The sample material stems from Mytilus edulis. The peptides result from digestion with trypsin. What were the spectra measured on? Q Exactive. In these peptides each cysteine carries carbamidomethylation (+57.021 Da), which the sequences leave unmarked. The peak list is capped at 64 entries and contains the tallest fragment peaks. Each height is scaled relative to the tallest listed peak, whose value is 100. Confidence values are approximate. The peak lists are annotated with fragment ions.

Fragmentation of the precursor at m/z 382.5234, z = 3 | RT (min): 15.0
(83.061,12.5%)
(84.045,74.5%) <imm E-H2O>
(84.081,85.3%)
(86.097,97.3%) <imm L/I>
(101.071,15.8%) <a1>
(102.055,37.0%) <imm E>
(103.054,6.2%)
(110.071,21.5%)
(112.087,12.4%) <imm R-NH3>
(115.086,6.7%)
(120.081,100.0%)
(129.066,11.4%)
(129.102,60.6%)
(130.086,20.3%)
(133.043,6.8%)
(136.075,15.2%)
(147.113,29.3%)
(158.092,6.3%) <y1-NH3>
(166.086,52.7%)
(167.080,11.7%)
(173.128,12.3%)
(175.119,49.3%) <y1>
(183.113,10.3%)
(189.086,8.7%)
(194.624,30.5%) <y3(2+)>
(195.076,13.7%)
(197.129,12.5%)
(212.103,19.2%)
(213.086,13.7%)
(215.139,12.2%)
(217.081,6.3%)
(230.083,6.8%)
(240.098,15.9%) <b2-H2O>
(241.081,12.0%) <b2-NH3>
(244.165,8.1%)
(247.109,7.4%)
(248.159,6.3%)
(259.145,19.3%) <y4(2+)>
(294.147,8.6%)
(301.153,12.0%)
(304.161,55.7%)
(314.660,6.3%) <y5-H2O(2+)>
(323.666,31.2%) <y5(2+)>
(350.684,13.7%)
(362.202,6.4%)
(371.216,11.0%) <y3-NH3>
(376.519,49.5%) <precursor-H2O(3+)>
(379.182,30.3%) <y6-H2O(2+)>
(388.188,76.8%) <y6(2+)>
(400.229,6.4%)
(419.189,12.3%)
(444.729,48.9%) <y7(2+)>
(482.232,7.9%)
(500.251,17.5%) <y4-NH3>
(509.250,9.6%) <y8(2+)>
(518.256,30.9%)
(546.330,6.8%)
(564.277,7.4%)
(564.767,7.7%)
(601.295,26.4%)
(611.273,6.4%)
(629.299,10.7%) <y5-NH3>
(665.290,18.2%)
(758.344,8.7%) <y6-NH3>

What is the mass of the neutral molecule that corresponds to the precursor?
Take the m/z, subtract 1.00728, multiply what remains by 3, and you get 1144.548 Da.

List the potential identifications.
  QEIEEEGRR, 99%

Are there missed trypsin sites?
1 found, after R8.

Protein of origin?
YCS4 (MEDL_4123, A0A8S3Q3H2), residues 751 to 759; the same sequence is also encoded elsewhere (other genes: 2).